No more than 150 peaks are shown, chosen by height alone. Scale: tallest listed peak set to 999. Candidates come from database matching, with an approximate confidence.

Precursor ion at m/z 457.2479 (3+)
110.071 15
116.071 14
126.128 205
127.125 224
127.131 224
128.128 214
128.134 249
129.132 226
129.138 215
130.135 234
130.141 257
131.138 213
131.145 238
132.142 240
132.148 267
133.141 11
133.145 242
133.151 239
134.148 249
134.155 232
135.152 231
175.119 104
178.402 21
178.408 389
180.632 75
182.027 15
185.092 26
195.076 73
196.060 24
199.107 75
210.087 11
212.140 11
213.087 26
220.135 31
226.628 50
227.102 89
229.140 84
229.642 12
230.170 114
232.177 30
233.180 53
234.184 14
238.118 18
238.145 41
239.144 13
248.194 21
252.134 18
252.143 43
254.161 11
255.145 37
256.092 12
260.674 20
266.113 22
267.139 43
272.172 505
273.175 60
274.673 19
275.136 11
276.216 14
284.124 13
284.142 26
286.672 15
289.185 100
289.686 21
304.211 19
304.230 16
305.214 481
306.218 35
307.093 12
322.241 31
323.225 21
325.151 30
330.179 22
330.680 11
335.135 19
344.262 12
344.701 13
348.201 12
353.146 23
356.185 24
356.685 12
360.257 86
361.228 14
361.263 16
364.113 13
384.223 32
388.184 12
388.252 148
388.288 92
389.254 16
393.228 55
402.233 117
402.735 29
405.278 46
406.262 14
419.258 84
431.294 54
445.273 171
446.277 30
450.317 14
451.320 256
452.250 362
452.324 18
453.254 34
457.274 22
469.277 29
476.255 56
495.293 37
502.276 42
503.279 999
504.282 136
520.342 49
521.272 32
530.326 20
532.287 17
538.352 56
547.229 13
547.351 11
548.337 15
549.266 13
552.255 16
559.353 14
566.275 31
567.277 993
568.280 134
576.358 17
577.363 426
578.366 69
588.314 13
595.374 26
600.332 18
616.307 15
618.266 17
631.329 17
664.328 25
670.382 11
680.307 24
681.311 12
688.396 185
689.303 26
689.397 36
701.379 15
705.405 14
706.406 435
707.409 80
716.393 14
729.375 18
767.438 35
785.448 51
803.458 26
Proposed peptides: not identified
Precursor neutral mass: 1368.722 Da

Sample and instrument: Organism of origin: Homo sapiens. The study tests whether degrading MDM2 (KTX-049, KT-253) activates p53 more potently than inhibiting it (DS-3032) in Merkel cell carcinoma. In this dataset, virus-positive MCC cell lines MKL-1 and WaGa were treated in triplicate with DMSO, KTX-049 or DS-3032 for 1 or 24 h. Their proteomes were profiled by TMT multiplexing, with each run being one fraction of a cell-line plex. Digestion enzyme: trypsin. Acquisition: HCD on Orbitrap Fusion Lumos.